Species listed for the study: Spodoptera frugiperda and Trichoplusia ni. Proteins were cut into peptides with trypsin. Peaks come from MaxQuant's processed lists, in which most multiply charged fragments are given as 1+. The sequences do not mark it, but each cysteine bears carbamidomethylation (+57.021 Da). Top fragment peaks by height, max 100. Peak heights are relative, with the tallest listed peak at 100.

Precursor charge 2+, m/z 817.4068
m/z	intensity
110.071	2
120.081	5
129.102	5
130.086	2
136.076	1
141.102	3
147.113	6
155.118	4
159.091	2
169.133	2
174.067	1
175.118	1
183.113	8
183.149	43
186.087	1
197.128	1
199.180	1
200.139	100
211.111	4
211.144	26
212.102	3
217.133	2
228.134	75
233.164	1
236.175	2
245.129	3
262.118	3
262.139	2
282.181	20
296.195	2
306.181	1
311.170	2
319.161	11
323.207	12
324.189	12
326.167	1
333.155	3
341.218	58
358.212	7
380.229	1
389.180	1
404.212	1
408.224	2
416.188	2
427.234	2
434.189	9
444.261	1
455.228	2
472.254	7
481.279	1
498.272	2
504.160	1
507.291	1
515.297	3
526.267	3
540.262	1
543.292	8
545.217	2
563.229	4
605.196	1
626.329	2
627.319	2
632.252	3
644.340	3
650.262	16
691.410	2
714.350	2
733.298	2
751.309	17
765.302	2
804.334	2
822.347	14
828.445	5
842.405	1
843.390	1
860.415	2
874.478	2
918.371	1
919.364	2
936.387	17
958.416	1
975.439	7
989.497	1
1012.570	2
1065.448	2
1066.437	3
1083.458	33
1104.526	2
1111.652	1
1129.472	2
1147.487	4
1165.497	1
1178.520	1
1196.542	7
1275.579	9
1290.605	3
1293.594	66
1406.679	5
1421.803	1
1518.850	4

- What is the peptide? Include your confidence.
  NLLPIFNATSEDGDK, firm, 99%

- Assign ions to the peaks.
  imm. F 120.081
y(1)-H2O 129.102
y(1)-NH3 130.086
y(1) 147.113
int(LP-CO) 183.149
int(NA) 186.087
a(2) 200.139
b(2)-NH3 211.111
int(LP) 211.144
b(2) 228.134
int(FN) 262.118
y(2) 262.139
y(3) 319.161
b(3)-H2O 323.207
b(3)-NH3 324.189
int(FNA) 333.155
b(3) 341.218
int(PIF) 358.212
y(4) 434.189
int(PIFN) 472.254
int(PIFNA) 543.292
y(5)-H2O 545.217
y(5) 563.229
y(6)-H2O 632.252
int(PIFNAT) 644.340
y(6) 650.262
y(7)-H2O 733.298
y(7) 751.309
y(8)-H2O 804.334
y(8) 822.347
y(9)-H2O 918.371
y(9)-NH3 919.364
y(9) 936.387
y(10)-H2O 1065.448
y(10)-NH3 1066.437
y(10) 1083.458
y(11) 1196.542
y(12)-H2O 1275.579
y(12) 1293.594
y(13) 1406.679

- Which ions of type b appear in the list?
  b2 and b3.

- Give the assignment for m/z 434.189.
  m/z 434.189 corresponds to y(4), i.e. the last 4 residues (DGDK), charge 1+.